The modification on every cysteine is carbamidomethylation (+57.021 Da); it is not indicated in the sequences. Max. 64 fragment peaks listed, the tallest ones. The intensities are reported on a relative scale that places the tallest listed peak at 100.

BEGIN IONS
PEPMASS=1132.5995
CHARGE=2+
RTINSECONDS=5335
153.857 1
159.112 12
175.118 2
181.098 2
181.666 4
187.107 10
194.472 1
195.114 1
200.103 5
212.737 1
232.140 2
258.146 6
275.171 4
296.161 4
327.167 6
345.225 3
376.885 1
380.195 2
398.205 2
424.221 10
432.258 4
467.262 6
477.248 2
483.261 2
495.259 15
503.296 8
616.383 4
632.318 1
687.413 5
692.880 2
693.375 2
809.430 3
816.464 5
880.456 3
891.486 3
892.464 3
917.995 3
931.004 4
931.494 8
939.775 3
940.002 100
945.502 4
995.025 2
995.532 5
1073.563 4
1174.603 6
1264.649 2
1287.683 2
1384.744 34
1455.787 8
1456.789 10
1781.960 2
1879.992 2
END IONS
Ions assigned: 175.118: y1 +R | 232.140: y2 +G | 345.225: y3 +L | 432.258: y4 +S | 503.296: y5 +A | 616.383: y6 +I | 687.413: y7 +A | 816.464: y8 +E | 945.502: y9 +E | 1073.563: y10 +Q | 1174.603: y11 +T | 1287.683: y12 +L | 1384.744: y13 +P | 692.880: y13²⁺ | 1455.787: y14 +A | 1781.960: y17 +PTQ | 891.486: y17²⁺ | 940.002: y18²⁺ +P | 187.107: b2 +SV | 258.146: b3 +A | 483.261: b5 +QP | 809.430: b8 +PTQ | 880.456: b9 +A | 931.004: y18-H2O²⁺ | 931.494: y18-NH3²⁺ | 995.025: y19-H2O²⁺ | 995.532: y19-NH3²⁺ | 159.112: a2 | 195.114: int(PP) | 200.103: int(AQ) | 296.161: int(PPT) | 327.167: int(PTQ) | 398.205: int(PTQA) | 424.221: int(QPPT) | 495.259: int(PPTQA) | 1456.789: y14 iso1
Call: SVAQPPTQAPLTQEEAIASLGR
Conf.: confident, 99%
Modifications: none
Elemental formula: C97H162N28O34
Backbone bonds with an ion: 18 of 21
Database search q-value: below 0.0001
Protein: Iron-sulfur cluster assembly SufBD family protein Rv1461 (Rv1461, P9WFP7)
Protein positions: 10-31
Taxon: Mycobacterium tuberculosis
Measured neutral mass: 2263.184 Da
Residues the ladder does not order: S1-V2, P6-Q8

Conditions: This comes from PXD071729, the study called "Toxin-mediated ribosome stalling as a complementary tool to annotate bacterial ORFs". Species sampled: Mycobacterium tuberculosis H37Rv. The proteins had been digested by trypsin. These spectra were measured on Orbitrap Eclipse.